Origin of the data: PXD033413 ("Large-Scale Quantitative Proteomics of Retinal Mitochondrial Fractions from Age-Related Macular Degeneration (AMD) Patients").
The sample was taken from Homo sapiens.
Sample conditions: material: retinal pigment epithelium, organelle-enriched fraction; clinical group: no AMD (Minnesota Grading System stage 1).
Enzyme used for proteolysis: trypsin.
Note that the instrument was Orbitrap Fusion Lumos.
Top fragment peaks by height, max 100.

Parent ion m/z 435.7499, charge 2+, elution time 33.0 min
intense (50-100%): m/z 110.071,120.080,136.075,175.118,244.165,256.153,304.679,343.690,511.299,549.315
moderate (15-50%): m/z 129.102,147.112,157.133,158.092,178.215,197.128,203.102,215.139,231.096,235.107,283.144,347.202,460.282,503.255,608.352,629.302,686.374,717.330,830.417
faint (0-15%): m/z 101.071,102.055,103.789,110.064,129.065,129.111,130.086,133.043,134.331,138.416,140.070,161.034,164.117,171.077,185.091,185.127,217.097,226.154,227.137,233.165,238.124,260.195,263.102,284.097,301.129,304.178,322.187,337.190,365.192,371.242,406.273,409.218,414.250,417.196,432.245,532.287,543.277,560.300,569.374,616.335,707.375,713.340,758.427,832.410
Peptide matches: {"AIHNIFR": 0.85}
Modified residues: none; Chemical formula: C40H63N13O9; Monoisotopic mass: 869.4872 Da; Mass error: -2.2 ppm; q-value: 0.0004; Precursor neutral mass: 869.485 Da; Stretches of unproven order: A1-I2, N4-I5
Ion assignments: 175.118: y1, 120.080: imm(F), 110.071: imm(H), 343.690: y5 2+, 549.315: b5, 157.133: a2, 686.374: y5, 158.092: y1-NH3, 185.127: b2, 365.192: int(IHN), 322.187: b3, 304.178: b3-H2O, 532.287: b5-NH3